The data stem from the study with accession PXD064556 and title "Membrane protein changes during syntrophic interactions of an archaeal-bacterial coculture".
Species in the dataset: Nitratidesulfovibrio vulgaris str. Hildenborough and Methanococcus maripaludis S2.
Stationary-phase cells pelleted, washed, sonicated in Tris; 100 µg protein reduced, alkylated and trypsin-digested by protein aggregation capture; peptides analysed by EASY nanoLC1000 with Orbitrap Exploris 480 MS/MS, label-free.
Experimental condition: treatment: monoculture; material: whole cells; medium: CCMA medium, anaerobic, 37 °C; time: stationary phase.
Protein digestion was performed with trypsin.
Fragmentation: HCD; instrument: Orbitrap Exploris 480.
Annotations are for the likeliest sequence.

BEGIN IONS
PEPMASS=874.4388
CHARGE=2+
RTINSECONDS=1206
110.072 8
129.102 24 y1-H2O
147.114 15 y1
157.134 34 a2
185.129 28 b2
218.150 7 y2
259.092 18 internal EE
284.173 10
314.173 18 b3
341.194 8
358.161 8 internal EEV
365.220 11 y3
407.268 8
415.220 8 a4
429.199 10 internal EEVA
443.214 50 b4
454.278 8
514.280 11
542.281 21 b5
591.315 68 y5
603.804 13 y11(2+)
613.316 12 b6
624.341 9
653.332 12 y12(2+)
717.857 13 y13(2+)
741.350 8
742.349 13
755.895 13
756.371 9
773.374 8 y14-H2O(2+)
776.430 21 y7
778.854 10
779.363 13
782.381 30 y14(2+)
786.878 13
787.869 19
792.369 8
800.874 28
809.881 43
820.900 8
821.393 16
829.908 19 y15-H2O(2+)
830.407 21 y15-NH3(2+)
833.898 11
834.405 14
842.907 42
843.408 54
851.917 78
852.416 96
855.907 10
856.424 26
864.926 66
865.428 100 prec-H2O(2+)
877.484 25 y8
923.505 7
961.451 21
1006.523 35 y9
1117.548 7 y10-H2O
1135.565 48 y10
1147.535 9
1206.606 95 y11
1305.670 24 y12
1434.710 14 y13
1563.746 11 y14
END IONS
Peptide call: AIEEVAEETGKPEFAK
Estimated confidence: 75%